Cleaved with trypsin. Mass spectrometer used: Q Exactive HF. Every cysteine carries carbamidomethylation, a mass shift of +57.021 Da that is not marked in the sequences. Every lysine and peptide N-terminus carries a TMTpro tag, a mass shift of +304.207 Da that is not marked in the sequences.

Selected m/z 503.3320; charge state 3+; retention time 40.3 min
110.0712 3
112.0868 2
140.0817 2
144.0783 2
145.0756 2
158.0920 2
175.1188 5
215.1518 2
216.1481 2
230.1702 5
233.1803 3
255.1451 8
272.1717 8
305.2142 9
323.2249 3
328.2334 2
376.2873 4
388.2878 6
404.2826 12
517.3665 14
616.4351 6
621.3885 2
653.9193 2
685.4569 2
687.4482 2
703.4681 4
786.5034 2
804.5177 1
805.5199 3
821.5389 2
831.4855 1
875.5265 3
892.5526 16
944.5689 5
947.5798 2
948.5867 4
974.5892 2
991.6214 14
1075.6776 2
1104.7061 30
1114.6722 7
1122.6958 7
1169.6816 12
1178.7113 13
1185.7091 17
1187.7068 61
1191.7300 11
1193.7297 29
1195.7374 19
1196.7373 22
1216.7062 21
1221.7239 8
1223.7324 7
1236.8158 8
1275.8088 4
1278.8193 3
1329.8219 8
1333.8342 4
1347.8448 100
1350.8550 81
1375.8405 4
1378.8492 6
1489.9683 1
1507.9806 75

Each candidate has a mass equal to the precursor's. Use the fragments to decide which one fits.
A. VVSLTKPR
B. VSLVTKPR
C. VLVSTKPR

Option C: VLVSTKPR.

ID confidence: high
Fragment ions: 112.0868: imm(R-NH3), 158.0920: y1-NH3, 175.1188: y1, 255.1451: y2-NH3, 272.1717: y2, 305.2142: whole tag, 376.2873: a1, 404.2826: b1, 517.3665: b2, 616.4351: b3, 685.4569: b4-H2O, 687.4482: y3-NH3, 703.4681: b4, 786.5034: b5-H2O, 804.5177: b5, 805.5199: y4, 875.5265: y5-NH3, 892.5526: y5, 974.5892: y6-NH3, 991.6214: y6, 1104.7061: y7, 1236.8158: b6, 1507.9806: prec